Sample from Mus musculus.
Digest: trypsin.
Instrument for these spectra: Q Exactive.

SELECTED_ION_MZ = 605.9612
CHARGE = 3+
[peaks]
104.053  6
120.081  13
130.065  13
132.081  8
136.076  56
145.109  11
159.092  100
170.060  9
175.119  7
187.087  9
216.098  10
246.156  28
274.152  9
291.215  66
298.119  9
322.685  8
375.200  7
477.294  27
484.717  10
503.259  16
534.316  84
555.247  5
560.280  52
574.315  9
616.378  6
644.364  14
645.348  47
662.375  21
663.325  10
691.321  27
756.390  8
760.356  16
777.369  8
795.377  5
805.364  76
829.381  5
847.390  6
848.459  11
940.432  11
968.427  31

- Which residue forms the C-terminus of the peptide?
  K, that is, lysine.

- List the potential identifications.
  1. (itraq4)-ETQGMNYWQGWK(itraq4) (confidence 99%)

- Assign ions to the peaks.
  291.215 y1
477.294 y2
534.316 y3
662.375 y4
848.459 y5
274.152 b1
375.200 b2
503.259 b3
560.280 b4
691.321 b5
805.364 b6
968.427 b7
644.364 y4-H2O
645.348 y4-NH3
246.156 a1
663.325 a5
777.369 a6
940.432 a7
104.053 immonium M
136.076 immonium Y
159.092 immonium W
145.109 tag ion

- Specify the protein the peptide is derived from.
  Lysozyme-like protein 1 (Lyzl1, Q9CPX3), residues 119 to 130.

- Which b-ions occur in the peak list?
  b1, b2, b3, b4, b5, b6 and b7.